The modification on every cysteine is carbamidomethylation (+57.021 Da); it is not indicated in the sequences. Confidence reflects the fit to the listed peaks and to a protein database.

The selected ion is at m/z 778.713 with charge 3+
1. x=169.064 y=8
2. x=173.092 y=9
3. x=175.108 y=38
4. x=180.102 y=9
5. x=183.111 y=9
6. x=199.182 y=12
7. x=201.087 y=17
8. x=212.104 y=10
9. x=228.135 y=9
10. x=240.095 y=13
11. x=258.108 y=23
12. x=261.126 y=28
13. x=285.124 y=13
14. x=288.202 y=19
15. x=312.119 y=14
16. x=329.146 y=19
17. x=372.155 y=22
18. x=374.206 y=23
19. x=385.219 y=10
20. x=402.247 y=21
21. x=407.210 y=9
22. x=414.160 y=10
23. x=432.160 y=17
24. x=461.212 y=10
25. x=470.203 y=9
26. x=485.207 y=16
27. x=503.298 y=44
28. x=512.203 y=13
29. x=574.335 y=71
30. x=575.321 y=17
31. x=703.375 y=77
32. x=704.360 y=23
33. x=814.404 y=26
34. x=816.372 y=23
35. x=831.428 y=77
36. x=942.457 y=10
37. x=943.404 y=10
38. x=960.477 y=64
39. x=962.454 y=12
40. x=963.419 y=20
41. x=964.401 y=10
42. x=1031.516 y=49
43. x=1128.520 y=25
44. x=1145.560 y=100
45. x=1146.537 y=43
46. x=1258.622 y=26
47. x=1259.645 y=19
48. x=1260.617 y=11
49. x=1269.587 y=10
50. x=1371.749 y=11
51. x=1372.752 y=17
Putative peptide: SSQEAAELM(ox)LLNAEQEATNLR
Confidence: near certain
Intensity explained: 70%
Protein: Ribonuclease Y (rny, P67282)
Location: 27-47
Measured neutral mass: 2333.117 Da
Peak annotations:
1. x=169.064 y=8 (unknown)
2. x=173.092 y=9 (int AT)
3. x=175.108 y=38 (unknown)
4. x=180.102 y=9 (unknown)
5. x=183.111 y=9 (unknown)
6. x=199.182 y=12 (unknown)
7. x=201.087 y=17 (int EA)
8. x=212.104 y=10 (unknown)
9. x=228.135 y=9 (int LN)
10. x=240.095 y=13 (unknown)
11. x=258.108 y=23 (int QE)
12. x=261.126 y=28 (int LM(ox))
13. x=285.124 y=13 (b3-H2O)
14. x=288.202 y=19 (y2)
15. x=312.119 y=14 (unknown)
16. x=329.146 y=19 (int QEA)
17. x=372.155 y=22 (unknown)
18. x=374.206 y=23 (unknown)
19. x=385.219 y=10 (y3-NH3)
20. x=402.247 y=21 (y3)
21. x=407.210 y=9 (y7-H2O²⁺)
22. x=414.160 y=10 (b4-H2O)
23. x=432.160 y=17 (unknown)
24. x=461.212 y=10 (unknown)
25. x=470.203 y=9 (unknown)
26. x=485.207 y=16 (b5-H2O)
27. x=503.298 y=44 (y4)
28. x=512.203 y=13 (unknown)
29. x=574.335 y=71 (y5)
30. x=575.321 y=17 (unknown)
31. x=703.375 y=77 (y6)
32. x=704.360 y=23 (unknown)
33. x=814.404 y=26 (y7-NH3)
34. x=816.372 y=23 (b8)
35. x=831.428 y=77 (y7)
36. x=942.457 y=10 (y8-H2O)
37. x=943.404 y=10 (unknown)
38. x=960.477 y=64 (y8)
39. x=962.454 y=12 (unknown)
40. x=963.419 y=20 (b9)
41. x=964.401 y=10 (unknown)
42. x=1031.516 y=49 (y9)
43. x=1128.520 y=25 (y10-NH3)
44. x=1145.560 y=100 (y10)
45. x=1146.537 y=43 (unknown)
46. x=1258.622 y=26 (y11)
47. x=1259.645 y=19 (unknown)
48. x=1260.617 y=11 (unknown)
49. x=1269.587 y=10 (unknown)
50. x=1371.749 y=11 (y12)
51. x=1372.752 y=17 (y12 13C)

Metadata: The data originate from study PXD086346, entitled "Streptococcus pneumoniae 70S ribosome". organism=Streptococcus pneumoniae TIGR4. Recorded for this sample: strain: TIGR4; material: purified 70S ribosome; genotype: wild type; extract: in-gel trypsin digest, three gel slices. Digested with trypsin. Acquisition instrument: Q Exactive HF.